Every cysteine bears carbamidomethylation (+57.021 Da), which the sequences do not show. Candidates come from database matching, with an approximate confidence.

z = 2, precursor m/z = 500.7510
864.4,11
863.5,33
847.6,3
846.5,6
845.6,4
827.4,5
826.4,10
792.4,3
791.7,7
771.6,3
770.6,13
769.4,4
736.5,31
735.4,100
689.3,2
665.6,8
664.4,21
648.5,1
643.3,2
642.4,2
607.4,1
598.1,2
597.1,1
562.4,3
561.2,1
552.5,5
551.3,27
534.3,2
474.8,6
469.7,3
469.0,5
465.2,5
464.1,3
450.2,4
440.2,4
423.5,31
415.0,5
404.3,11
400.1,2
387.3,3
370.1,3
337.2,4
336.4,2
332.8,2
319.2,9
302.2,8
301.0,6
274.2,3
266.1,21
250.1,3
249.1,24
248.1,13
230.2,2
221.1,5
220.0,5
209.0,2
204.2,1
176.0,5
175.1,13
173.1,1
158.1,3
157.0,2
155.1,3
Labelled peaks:
y6: 735.4
y7: 863.5
y6+i: 736.5
y7-H2O^2: 423.5
y4: 551.3
b2-NH3: 249.1
y5: 664.4
b2: 266.1
y1: 175.1
b2-H2O: 248.1
y3: 404.3
y7+i: 864.4
b7: 826.4
b3-H2O: 319.2
y7-NH3: 846.5
y4+i: 552.5
b7+i: 827.4
b3: 337.2
y7-NH3+i: 847.6
y1-NH3: 158.1
y3-NH3: 387.3
y4-NH3: 534.3
Assignment: HQALFNDR, very high, 99%
Modifications: none
Mass error: -1.2 ppm
Cleavages seen: 6 of 7
Source protein: Protein SprT-like (ydcK, P96628)
Species: Bacillus subtilis
Precursor neutral mass: 999.487 Da
Order taken from the database: N6-D7

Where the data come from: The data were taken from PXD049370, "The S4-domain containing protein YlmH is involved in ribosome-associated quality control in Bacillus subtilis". Species sampled: Bacillus subtilis subsp. subtilis str. 168. Conditions of this sample: strain: 168; material: cells; medium: LB; extract: anti-FLAG affinity pull-down, in-gel tryptic digest. Digestion was done with trypsin. Recorded on Q Exactive Plus. Low-resolution MS/MS; allow 0.5 m/z on fragment masses.